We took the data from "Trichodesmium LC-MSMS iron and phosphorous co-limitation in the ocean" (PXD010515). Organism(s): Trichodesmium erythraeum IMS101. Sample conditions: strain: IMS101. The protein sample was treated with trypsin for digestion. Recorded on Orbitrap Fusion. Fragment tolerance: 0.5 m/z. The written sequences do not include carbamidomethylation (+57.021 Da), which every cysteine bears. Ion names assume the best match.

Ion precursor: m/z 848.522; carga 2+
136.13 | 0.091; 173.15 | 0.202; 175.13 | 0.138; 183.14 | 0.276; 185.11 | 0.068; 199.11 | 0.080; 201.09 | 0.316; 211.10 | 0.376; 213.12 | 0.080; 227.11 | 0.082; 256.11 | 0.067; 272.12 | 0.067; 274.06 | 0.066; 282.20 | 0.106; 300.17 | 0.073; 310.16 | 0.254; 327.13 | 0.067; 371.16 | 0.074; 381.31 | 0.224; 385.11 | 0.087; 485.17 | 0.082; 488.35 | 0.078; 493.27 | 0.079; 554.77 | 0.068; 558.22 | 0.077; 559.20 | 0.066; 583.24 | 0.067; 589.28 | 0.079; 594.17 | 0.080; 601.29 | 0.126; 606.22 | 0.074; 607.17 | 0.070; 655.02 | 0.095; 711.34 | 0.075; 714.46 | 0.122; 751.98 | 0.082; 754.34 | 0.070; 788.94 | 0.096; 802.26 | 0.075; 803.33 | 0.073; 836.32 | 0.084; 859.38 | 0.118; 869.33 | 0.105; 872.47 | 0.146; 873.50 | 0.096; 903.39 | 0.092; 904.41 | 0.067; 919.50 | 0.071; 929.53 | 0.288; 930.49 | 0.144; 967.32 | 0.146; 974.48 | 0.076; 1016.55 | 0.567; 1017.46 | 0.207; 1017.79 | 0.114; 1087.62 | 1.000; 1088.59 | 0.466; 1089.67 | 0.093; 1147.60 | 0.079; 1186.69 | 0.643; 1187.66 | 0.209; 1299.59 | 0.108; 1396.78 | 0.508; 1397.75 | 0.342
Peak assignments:
175.13 y1 +R
488.35 y4 +VIT
601.29 y5 +L
714.46 y6 +L
872.47 y8 +GT
929.53 y9 +G
1016.55 y10 +S
1087.62 y11 +A
1186.69 y12 +V
1396.78 y14 +PL
201.09 b2 +SI
300.17 b3 +V
371.16 y3-18
183.14 b2-18
282.20 b3-18
493.27 b5-17
173.15 a2
272.12 a3
873.50 y8 isotope
930.49 y9 isotope
1017.46 y10 isotope
1088.59 y11 isotope
1187.66 y12 isotope
1397.75 y14 isotope
Top candidate: SIVPLVASGGTLLVITR 0.99
Molecular formula: C77H138N20O22
Monoisotopic mass: 1695.0295 Da
Matched intensity: 62%
Cleavages seen: 11 of 16
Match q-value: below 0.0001
Observed mass: 1695.029 Da
Order not fixed by the main ion series: S1-I2, P4-L5, G10-T11, V14-T16